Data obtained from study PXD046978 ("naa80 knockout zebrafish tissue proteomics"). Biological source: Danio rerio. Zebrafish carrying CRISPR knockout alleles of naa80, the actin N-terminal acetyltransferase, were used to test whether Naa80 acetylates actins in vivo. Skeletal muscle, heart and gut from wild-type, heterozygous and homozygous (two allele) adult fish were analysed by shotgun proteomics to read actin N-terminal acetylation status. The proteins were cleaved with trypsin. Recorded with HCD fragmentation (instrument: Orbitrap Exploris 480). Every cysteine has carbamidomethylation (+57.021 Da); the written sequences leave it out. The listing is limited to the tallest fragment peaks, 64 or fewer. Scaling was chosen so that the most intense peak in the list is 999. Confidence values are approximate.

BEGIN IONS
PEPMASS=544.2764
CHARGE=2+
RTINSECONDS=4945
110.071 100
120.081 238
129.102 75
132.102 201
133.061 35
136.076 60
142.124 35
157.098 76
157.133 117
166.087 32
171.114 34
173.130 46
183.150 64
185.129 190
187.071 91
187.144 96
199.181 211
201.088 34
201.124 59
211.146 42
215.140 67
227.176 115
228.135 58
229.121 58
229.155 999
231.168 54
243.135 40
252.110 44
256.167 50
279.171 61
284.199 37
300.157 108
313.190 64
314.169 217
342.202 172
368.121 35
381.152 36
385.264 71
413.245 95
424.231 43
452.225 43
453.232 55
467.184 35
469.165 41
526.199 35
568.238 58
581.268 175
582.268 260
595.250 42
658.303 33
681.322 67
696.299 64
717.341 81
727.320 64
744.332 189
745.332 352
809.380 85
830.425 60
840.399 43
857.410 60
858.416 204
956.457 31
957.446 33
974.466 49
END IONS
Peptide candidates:
1. LTDDHVQFL | 65%
Precursor neutral mass: 1086.538 Da
Interpreted peaks: y1 = 132.10, y2 = 279.17, y8 = 974.47, b2 = 215.14, b6 = 681.32, b7 = 809.38, b8 = 956.46, a2 = 187.14, Imm-H = 110.07, Imm-F = 120.08